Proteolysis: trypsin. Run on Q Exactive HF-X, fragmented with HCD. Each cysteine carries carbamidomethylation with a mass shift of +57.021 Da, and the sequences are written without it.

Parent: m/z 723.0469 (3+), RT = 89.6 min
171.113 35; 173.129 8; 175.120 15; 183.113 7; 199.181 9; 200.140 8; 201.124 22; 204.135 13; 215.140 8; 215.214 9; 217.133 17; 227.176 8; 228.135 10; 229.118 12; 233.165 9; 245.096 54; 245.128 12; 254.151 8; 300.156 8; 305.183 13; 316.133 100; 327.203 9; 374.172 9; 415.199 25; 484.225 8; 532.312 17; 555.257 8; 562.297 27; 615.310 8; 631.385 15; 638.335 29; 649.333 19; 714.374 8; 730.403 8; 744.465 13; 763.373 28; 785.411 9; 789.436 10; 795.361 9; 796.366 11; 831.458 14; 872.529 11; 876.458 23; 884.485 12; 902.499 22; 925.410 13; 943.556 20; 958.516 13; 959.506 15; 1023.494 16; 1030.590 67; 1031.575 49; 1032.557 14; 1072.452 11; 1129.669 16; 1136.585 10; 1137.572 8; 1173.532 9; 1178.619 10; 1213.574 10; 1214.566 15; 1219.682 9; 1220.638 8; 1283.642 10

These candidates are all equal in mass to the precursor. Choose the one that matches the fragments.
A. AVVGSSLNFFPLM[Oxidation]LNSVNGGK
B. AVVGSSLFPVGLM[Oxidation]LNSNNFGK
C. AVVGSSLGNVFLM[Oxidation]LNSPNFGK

The peptide is AVVGSSLGNVFLM[Oxidation]LNSPNFGK (C). Matched ions (b and y): 3 for A, 3 for B and 12 for C.

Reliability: 99%
Peaks accounted for: 171.113 -> b2, 763.373 -> y7, 562.297 -> y5, 876.458 -> y8, 649.333 -> y6, 1023.494 -> y9, 204.135 -> y2, 884.485 -> b10, 1283.642 -> y11, 1136.585 -> y10, 327.203 -> b4, 785.411 -> b9